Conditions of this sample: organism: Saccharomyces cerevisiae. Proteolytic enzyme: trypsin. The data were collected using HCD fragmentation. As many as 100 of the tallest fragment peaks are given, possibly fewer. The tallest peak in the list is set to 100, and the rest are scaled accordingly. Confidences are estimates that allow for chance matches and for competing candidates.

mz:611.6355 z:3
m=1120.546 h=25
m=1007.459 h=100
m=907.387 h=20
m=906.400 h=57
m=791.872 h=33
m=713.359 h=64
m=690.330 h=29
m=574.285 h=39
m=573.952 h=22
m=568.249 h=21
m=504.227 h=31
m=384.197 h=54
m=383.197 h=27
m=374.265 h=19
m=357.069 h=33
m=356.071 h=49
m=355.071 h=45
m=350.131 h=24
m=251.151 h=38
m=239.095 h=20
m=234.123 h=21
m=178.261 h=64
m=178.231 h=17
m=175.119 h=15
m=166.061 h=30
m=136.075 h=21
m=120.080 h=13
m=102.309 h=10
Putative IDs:
* IHFDSLITSESQHYR 90%
Mods: none
Share of listed intensity explained: 48%
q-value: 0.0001
Labelled peaks:
| m/z | ion |
|---|---|
| 120.080 | immonium F |
| 136.075 | immonium Y |
| 175.119 | y1 |
| 251.151 | b2 |
| 350.131 | FDS internal |
| 504.227 | y8^2 |
| 690.330 | y5 |
| 713.359 | b6 |
| 791.872 | y13^2 |
| 906.400 | y7 |
| 1007.459 | y8 |
| 1120.546 | y9 |